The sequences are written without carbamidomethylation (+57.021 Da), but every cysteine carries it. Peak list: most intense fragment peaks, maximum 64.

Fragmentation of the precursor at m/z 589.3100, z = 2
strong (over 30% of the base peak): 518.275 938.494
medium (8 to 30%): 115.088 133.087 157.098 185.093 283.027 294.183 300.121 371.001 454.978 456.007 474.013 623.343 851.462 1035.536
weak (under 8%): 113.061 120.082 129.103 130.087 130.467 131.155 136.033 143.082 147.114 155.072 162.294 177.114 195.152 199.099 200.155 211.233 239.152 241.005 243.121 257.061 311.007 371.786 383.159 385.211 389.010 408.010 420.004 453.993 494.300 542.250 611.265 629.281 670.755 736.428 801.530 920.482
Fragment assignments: 147.114 y1, 294.183 y2, 494.300 y4, 623.343 y5, 736.428 y6, 851.462 y7, 938.494 y8, 1035.536 y9, 518.275 y9(2+), 143.082 b2, 129.103 y1-H2O, 130.087 y1-NH3, 920.482 y8-H2O, 115.088 a2, 157.098 int. PS-CO, 185.093 int. PS, 300.121 int. PSD, 542.250 int. PSDLE, 629.281 int. PSDLES, 120.082 F immonium
Candidate: AAPSDLESIFK, 0.90
Formula: C53H84N12O18; Monoisotopic mass: 1176.6027 Da; Precursor mass error: +2.4 ppm; Bonds covered: 8 of 10; Measured neutral mass: 1176.605 Da

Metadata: Organism of origin: Homo sapiens. The data were collected using HCD fragmentation.